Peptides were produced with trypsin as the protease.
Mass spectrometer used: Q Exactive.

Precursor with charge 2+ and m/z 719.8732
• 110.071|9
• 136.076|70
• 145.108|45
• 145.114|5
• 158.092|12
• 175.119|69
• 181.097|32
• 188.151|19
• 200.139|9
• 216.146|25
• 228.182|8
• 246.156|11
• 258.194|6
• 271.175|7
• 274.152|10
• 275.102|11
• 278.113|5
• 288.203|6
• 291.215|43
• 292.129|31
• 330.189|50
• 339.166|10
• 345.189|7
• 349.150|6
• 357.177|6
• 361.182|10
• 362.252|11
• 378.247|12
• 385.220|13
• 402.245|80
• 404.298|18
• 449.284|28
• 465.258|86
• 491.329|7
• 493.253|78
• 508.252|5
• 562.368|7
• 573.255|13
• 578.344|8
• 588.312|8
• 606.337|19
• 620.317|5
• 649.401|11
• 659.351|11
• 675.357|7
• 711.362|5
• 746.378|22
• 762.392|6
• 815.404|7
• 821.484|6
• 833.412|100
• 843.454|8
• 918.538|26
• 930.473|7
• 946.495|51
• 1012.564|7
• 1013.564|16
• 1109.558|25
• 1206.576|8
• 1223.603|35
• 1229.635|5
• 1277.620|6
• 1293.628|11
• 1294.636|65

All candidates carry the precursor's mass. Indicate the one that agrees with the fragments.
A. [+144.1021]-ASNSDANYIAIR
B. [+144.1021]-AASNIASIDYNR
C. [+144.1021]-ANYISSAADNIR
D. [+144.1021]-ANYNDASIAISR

[+144.1021]-ANYISSAADNIR, candidate C. For the b and y ions, the match counts are 4 for A, 3 for B, 14 for C and 7 for D.

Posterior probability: 0.99
Fragment assignments: 833.412 = y8, 465.258 = a3, 402.245 = y3, 493.253 = b3, 136.076 = imm(Y), 175.119 = y1, 946.495 = y9, 330.189 = b2, 145.108 = tag ion, 1223.603 = y11, 1109.558 = y10, 216.146 = b1, 746.378 = y7, 188.151 = a1, 606.337 = b4, 385.220 = y3-NH3, 158.092 = y1-NH3, 659.351 = y6, 588.312 = y5, 1206.576 = y11-NH3, 578.344 = a4, 675.357 = b5-H2O, 815.404 = y8-H2O, 271.175 = y2-NH3, 762.392 = b6-H2O, 288.203 = y2, 278.113 = int(NY), 711.362 = precursor-NH3^2